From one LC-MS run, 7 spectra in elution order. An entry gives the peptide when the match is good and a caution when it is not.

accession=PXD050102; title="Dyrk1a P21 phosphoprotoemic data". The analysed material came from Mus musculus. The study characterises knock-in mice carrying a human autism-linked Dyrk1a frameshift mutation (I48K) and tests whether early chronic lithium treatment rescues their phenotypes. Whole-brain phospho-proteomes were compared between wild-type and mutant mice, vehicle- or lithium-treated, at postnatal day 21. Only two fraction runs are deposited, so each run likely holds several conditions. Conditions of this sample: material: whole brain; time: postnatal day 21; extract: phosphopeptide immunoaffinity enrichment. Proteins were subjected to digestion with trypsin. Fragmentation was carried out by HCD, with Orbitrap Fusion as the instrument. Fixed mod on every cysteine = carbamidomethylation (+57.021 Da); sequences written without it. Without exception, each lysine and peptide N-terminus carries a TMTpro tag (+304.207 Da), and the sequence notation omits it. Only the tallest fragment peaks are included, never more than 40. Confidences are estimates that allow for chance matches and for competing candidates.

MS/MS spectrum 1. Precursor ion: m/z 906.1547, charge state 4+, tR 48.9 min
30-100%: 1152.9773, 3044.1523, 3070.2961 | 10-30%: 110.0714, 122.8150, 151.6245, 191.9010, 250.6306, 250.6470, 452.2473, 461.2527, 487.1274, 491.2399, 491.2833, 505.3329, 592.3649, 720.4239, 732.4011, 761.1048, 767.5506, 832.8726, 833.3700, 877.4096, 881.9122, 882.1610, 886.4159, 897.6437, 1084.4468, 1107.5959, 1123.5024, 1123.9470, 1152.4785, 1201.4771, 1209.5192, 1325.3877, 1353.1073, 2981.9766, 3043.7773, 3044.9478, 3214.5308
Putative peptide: SISQNSSVLHEEEDERSCSES(+79.97)DTQLSQR (40%); else SISQNSSVLHEEEDERSCS(+79.97)ESDTQLSQR (25%); else SISQNSSVLHEEEDERS(+79.97)CSESDTQLSQR (20%)
The site of the modification is ambiguous.
Protein: E3 ubiquitin ligase Rnf157 (Rnf157, Q3TEL6)
Residues: 436-463
Taxon: Mus musculus
Fragment ions for the first candidate:
- 1152.98: y(19)-H3PO4(2+) iso1
- 833.37: y(14)-H3PO4(2+) iso1
- 1152.48: y(19)-H3PO4(2+)
- 110.07: H immonium
- 732.40: y(6)
- 592.36: b(3)
- 720.42: b(4)
- 505.33: b(2)
- 1107.60: b(8)
- 832.87: y(14)-H3PO4(2+)
- 1201.48: y(19)(2+)

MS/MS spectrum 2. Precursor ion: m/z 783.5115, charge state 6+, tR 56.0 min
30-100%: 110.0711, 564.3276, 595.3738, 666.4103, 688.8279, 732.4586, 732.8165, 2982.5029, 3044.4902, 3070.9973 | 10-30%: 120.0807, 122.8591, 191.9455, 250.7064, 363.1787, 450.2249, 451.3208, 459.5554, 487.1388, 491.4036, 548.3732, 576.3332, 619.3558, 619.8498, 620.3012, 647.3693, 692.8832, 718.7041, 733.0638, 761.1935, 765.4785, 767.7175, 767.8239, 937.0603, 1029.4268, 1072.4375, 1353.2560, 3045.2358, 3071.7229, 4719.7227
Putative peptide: AAEAHPQDDHVEEECFHDCS(+79.97)ASFEEEQPGAHVAGSK (45%); else AAEAHPQDDHVEEECFHDCSAS(+79.97)FEEEQPGAHVAGSK (45%)
The site of the modification is ambiguous.
Protein: Tetratricopeptide repeat protein 1 (Ttc1, Q91Z38)
Residues: 48-83
Taxon: Mus musculus
Fragment ions for the first candidate:
- 110.07: H immonium
- 666.41: y(4)
- 564.33: y(9)(2+)
- 688.83: b(10)(2+)
- 595.37: y(3)
- 120.08: F immonium
- 647.37: b(4)
- 765.48: y(5)
- 451.32: y(1)
- 620.30: b(9)(2+)
- 459.56: b(10)(3+)
- 576.33: b(3)
- 619.85: y(10)-NH3(2+)
- 619.36: y(10)-H2O(2+)
- 692.88: y(11)(2+)
- 363.18: internal HPQ

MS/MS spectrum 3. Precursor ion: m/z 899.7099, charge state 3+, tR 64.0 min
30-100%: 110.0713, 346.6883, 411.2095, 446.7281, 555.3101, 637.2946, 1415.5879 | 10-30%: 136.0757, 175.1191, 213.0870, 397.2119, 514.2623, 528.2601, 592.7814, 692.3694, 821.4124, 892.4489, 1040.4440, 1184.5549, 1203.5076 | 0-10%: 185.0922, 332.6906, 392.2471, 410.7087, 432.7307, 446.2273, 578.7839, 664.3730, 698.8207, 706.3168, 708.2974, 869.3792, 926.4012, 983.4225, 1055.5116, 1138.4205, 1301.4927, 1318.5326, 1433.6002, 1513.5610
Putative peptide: SYHEAYEPDYGGGYS(+79.97)PSYDR (99%)
Modifications: phosphorylation on S15
Backbone bonds with an ion: 11 of 19
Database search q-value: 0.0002
Protein: Tight junction protein 2 (Tjp2, Q9Z0U1)
Residues: 225-244
Taxon: Mus musculus
Fragment ions:
- 446.73: b(5)(2+)
- 411.21: b(4)(2+)
- 346.69: b(3)(2+)
- 637.29: y(5)
- 555.31: b(2)
- 110.07: H immonium
- 1415.59: y(13)-H3PO4
- 592.78: b(7)(2+)
- 1040.44: y(10)-H3PO4
- 1203.51: y(11)-H3PO4
- 136.08: Y immonium
- 175.12: y(1)
- 692.37: b(3)
- 528.26: b(6)(2+)
- 892.45: b(5)
- 1184.55: b(7)
- 821.41: b(4)
- 213.09: internal PD
- 1318.53: y(12)-H3PO4
- 983.42: y(9)-H3PO4
- 1055.51: b(6)
- 392.25: b(1)
- 664.37: a(3)
- 708.30: y(13)-H3PO4(2+)
- 869.38: y(7)-H3PO4
- 926.40: y(8)-H3PO4
- 185.09: internal PS
- 1138.42: y(10)
- 698.82: b(9)(2+)
- 1513.56: y(13)
- 1301.49: y(11)
- 706.32: y(6)-H3PO4

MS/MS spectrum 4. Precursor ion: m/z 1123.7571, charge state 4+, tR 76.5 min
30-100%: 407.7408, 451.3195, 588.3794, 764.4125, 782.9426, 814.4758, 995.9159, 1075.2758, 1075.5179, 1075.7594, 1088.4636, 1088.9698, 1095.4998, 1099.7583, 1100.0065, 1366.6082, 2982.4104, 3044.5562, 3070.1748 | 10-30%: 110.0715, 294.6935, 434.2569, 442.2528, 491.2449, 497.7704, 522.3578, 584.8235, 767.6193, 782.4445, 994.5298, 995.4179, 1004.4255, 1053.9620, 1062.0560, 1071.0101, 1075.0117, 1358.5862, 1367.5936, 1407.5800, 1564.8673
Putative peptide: ETTQPETCDGHGCETVS(+79.97)PSNSATPVSLGVQS(+79.97)PEHK (60%); else ETTQPETCDGHGCETVSPSNSAT(+79.97)PVSLGVQS(+79.97)PEHK (10%); else ETTQPETCDGHGCETVSPSNS(+79.97)ATPVSLGVQS(+79.97)PEHK (5%); else ETTQPETCDGHGCETVSPS(+79.97)NSATPVSLGVQS(+79.97)PEHK (5%)
The site of the modification is ambiguous.
Protein: Ankyrin-2 (Ank2, Q8C8R3)
Residues: 2725-2759
Taxon: Mus musculus
Fragment ions for the first candidate:
- 764.41: b(4)
- 1088.97: b(17)-H3PO4(2+) iso1
- 451.32: y(1)
- 814.48: y(4)
- 407.74: y(4)(2+)
- 1088.46: b(17)-H3PO4(2+)
- 782.94: y(12)-H3PO4(2+) iso1
- 588.38: y(2)
- 995.92: b(15)-NH3(2+)
- 1366.61: b(9)
- 434.26: b(1)
- 442.25: y(5)-H3PO4(2+)
- 1004.43: b(15)(2+)
- 995.42: b(15)-H2O(2+)
- 782.44: y(12)-H3PO4(2+)
- 294.69: y(2)(2+)
- 491.24: y(5)(2+)
- 110.07: H immonium
- 1053.96: b(16)(2+)
- 1407.58: b(23)-NH3(2+)

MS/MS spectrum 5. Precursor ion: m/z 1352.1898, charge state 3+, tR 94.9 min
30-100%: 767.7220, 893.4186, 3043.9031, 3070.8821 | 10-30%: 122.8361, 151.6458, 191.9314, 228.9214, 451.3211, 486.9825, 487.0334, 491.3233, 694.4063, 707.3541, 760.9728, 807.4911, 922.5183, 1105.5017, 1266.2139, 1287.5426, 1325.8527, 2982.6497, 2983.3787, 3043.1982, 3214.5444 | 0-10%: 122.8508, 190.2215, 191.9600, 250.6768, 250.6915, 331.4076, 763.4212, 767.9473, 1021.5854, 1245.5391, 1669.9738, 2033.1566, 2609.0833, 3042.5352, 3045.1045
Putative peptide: GSEEGEPDAS(+79.97)GGDDGGDCS(+79.97)DHDFEM(+15.99)VDLNEK (90%)
Modifications: phosphorylation on S10, phosphorylation on S19 and oxidation on M25
Backbone bonds with an ion: 8 of 30
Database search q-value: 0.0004
Protein: Active breakpoint cluster region-related protein (Abr, A0A571BG95)
Residues: 208-238
Taxon: Mus musculus
Fragment ions:
- 893.42: b(6)
- 451.32: y(1)
- 807.49: y(4)
- 922.52: y(5)
- 694.41: y(3)
- 1105.50: b(8)
- 707.35: b(4)
- 1021.59: y(6)

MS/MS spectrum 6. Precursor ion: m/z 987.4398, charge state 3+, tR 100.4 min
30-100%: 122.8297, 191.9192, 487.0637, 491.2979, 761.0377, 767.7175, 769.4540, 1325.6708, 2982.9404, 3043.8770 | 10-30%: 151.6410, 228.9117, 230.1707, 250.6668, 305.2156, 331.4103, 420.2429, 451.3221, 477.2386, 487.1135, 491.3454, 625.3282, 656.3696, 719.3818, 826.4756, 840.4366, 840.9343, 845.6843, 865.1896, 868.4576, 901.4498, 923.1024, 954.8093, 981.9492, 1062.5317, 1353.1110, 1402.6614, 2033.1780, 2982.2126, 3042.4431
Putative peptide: DHVLGPQES(+79.97)LPEETASS(+79.97)PFTQAR (65%); else DHVLGPQES(+79.97)LPEETAS(+79.97)SPFTQAR (15%); else DHVLGPQES(+79.97)LPEET(+79.97)ASSPFTQAR (10%)
The site of the modification is ambiguous.
Protein: Protein unc-13 homolog B (Unc13b, Q9Z1N9)
Residues: 363-385
Taxon: Mus musculus
Fragment ions for the first candidate:
- 769.45: b(4)
- 305.22: cleaved tag
- 420.24: b(1)
- 719.38: y(6)
- 625.33: b(9)-H3PO4(2+)
- 1402.66: y(13)-H3PO4
- 826.48: b(5)
- 656.37: b(3)

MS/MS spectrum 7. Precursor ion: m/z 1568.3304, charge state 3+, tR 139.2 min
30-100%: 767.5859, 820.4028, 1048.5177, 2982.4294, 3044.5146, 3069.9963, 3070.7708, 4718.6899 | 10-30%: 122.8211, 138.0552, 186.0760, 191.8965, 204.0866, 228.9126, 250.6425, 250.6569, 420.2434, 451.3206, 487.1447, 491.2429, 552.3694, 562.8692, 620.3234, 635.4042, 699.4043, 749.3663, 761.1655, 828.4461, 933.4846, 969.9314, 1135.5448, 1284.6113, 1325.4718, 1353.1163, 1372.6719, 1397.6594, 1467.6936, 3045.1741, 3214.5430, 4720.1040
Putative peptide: DAEEALDSFGGAPLDNSADDADADGPGDS(+79.97)GDGEDELEM(+15.99)TK (65%); else DAEEALDSFGGAPLDNS(+79.97)ADDADADGPGDSGDGEDELEM(+15.99)TK (25%)
The site of the modification is ambiguous.
Protein: Voltage-gated potassium channel KCNC1 (Kcnc1, P15388)
Residues: 114-153
Taxon: Mus musculus
Fragment ions for the first candidate:
- 1048.52: b(7)
- 820.40: b(5)
- 451.32: y(1)
- 552.37: y(2)
- 1135.54: b(8)
- 749.37: b(4)
- 1467.69: b(12)
- 635.40: y(3)-CH4SO
- 620.32: b(3)
- 933.48: b(6)
- 828.45: y(4)
- 699.40: y(3)
- 969.93: y(16)-H3PO4(2+)
- 420.24: b(1)